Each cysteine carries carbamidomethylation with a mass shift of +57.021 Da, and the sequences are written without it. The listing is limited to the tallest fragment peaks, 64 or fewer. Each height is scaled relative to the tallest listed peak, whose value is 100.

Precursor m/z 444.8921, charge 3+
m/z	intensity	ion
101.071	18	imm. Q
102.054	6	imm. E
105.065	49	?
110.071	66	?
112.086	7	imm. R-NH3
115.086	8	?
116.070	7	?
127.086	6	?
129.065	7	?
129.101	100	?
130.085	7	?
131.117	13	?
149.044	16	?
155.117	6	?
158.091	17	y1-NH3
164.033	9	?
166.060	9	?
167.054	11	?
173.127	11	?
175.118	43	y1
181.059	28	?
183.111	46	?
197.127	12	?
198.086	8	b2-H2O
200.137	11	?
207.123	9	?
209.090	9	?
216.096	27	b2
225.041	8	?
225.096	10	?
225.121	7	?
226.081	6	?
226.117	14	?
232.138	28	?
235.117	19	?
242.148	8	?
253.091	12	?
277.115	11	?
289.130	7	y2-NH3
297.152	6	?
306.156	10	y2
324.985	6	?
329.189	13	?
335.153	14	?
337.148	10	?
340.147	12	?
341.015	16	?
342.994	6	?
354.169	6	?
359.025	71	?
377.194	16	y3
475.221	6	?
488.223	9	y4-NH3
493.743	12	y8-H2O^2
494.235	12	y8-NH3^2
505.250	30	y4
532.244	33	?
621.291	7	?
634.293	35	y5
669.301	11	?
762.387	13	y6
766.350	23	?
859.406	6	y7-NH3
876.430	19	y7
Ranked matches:
* SQLQNKEQAMR (confidence 0.99)
Calculated monoisotopic mass: 1331.6616 Da
Bonds covered: 8 of 10
Order not shown by the fragments: S1-Q2, L3-Q4

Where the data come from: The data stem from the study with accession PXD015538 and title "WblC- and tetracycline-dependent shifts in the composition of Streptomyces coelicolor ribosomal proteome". The sample was prepared from Streptomyces coelicolor A3(2). Conditions of this sample: strain: A3(2); material: 70S ribosome fraction; genotype: wild type; treatment: untreated. The protease here was trypsin. Fragment spectra were generated by HCD and measured on Q Exactive.